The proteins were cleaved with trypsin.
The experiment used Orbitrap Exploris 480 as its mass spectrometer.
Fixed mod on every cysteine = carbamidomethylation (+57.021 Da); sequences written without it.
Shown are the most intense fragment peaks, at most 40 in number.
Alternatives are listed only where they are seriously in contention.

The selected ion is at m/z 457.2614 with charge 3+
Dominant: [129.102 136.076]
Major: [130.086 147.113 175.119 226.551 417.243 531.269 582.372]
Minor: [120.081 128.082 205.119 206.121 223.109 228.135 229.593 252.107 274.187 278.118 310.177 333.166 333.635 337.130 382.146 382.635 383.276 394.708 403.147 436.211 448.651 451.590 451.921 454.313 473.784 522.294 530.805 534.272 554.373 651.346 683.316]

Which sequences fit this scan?
RIIAQHNLNYK - 0.99

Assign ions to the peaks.
129.10 y1-H2O
130.09 y1-NH3
136.08 imm. Y
147.11 y1
310.18 y2
383.28 b3
394.71 y6 2+
417.24 b7 2+
451.59 precursor-NH3 3+
451.92 precursor-NH3 3+ isotope
454.31 b4
473.78 b8 2+
522.29 b9-NH3 2+
530.81 b9 2+
582.37 b5
651.35 y5

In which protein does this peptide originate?
Fructose-1,6-bisphosphatase (glpX, A0ABX5QSC3), residues 306 to 316.